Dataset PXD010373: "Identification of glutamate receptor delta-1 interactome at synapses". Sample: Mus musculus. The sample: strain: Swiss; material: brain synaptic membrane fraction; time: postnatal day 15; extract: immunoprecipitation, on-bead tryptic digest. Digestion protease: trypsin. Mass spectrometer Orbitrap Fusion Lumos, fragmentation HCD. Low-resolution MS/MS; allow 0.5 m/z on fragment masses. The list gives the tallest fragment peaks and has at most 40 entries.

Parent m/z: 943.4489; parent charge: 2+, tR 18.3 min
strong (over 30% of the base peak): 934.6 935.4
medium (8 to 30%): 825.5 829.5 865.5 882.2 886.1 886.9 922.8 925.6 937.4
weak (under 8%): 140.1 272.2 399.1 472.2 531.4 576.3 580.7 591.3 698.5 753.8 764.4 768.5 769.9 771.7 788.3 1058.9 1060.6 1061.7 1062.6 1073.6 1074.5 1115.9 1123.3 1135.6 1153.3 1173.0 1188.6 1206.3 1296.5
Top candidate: RQNGIEDESHEYRPR (firm)
Mods: none
Formula: C77H120N28O28
Theoretical neutral mass: 1884.8827 Da
Cleavages seen: 5 of 14
Species: Mus musculus
Measured neutral mass: 1884.883 Da
Order taken from the database: Q2-E6, E8-E11, Y12-R13, P14-R15
Interpreted peaks: 272.2 = y2+ | 591.3 = y4+ | 698.5 = b6+ | 865.5 = y14++ | 925.6 = b8-NH3+ | 934.6 = precursor-H2O++ | 935.4 = precursor-NH3++ | 1073.6 = y8+ | 1074.5 = y8+ isotope | 1188.6 = y9+